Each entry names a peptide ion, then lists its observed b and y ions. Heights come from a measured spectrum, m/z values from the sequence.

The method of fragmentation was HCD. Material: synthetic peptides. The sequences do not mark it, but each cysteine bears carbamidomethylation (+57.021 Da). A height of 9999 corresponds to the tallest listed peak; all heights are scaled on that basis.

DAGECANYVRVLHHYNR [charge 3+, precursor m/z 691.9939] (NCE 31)
175.119:1354(y1+) 187.071:5209(b2+) 244.093:2500(b3+) 289.162:312(y2+) 295.146:833(y4++)
363.675:521(y5++) 373.135:625(b4+) 420.217:208(y6++) 452.225:833(y3+) 547.802:729(y8++)
568.743:312(b10++) 589.284:2291(y4+) 597.336:937(y9++) 604.203:104(b6+) 678.868:1354(y10++)
726.343:1875(y5+) 735.889:3437(y11++) 771.408:5624(y12++) 839.427:417(y6+) 851.423:9999(y13++)
893.410:104(b15++) 915.944:2707(y14++) 938.495:312(y7+) 944.455:8539(y15++) 950.431:208(b16++)
1235.547:104(b11+) 1348.631:208(b12+)

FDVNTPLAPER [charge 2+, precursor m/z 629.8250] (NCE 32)
175.119:900(y1+) 263.103:3501(b2+) 341.698:700(y6++) 362.171:700(b3+) 392.222:200(y7++)
401.214:2600(y3+) 472.251:1400(y4+) 476.214:400(b4+) 577.262:500(b5+) 585.336:700(y5+)
682.388:9999(y6+) 783.436:1700(y7+) 787.398:100(b7+) 897.479:2400(y8+) 996.547:500(y9+)
1111.574:200(y10+)

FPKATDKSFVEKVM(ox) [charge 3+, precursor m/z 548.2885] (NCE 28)
166.053:4284(y1+) 245.128:2856(b2+) 393.217:1428(y3+) 394.719:4284(b7++) 438.235:4284(b8++)
511.769:2856(b9++) 522.259:5712(y4+) 600.302:1428(y10++) 621.328:8568(y5+) 635.821:7143(y11++)
660.335:1428(b6+) 699.869:9999(y12++) 739.406:1428(b13++) 748.395:4284(y13++) 768.396:4284(y6+)
788.430:2856(b7+) 855.428:2856(y7+)

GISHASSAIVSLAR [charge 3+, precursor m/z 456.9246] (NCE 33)
175.119:1700(y1+) 246.156:1200(y2+) 273.174:200(y5++) 359.240:1700(y3+) 395.204:300(b4+)
446.272:9999(y4+) 466.241:900(b5+) 545.341:6601(y5+) 553.273:600(b6+) 640.305:600(b7+)
658.425:600(y6+) 711.342:3401(b8+) 824.426:1500(b9+)

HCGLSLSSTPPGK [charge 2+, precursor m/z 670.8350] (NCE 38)
147.113:600(y1+) 204.134:800(y2+) 298.097:3000(b2+) 301.187:4599(y3+) 355.118:500(b3+)
378.179:300(b7++) 398.240:9999(y4+) 468.202:900(b4+) 499.287:300(y5+) 555.234:800(b5+)
586.320:100(y6+) 668.318:800(b6+) 673.352:300(y7+) 755.350:600(b7+) 842.383:300(b8+)
873.468:200(y9+) 943.430:400(b9+) 1043.573:200(y11+) 1203.604:200(y12+)